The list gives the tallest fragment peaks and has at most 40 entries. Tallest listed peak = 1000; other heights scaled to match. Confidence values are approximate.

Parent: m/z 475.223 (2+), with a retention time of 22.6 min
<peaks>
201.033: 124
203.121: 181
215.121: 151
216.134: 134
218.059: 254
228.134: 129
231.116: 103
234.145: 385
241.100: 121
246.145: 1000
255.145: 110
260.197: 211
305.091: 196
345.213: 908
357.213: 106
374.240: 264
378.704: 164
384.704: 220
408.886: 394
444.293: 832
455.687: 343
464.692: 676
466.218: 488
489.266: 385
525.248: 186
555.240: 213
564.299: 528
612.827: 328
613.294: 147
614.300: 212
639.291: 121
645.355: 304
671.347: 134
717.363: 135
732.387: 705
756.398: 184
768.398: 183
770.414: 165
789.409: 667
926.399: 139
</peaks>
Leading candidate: C[Carbamidomethyl]GSK[Formyl]DNIK
Confidence: high, 90%
Mods: carbamidomethylation on C1 and formylation on K4
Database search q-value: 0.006
Measured neutral mass: 948.431 Da
Order not fixed by the main ion series: I7-K8
Peak labels:
218.059 → b(2)
260.197 → y(2)
305.091 → b(3)
357.213 → y(3)-NH3
374.240 → y(3)
466.218 → prec-H2O^2+
489.266 → y(4)
645.355 → y(5)
732.387 → y(6)
789.409 → y(7)

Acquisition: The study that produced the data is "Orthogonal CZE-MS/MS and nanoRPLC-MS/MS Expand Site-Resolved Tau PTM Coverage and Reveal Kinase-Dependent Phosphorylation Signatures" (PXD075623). Organism of origin: Homo sapiens. FASP digestion: DTT reduction, iodoacetamide alkylation, overnight trypsin; CZE-MS/MS or nanoRPLC (C18, 70 min gradient) coupled to Orbitrap Exploris 480, DDA; search with variable phosphorylation, ptmRS localization. Sample conditions: material: recombinant tau protein; treatment: GSK3β in vitro phosphorylation; tau isoform: 2N4R. The enzyme used for digestion was trypsin. Instrument and fragmentation method: Orbitrap Exploris 480, HCD.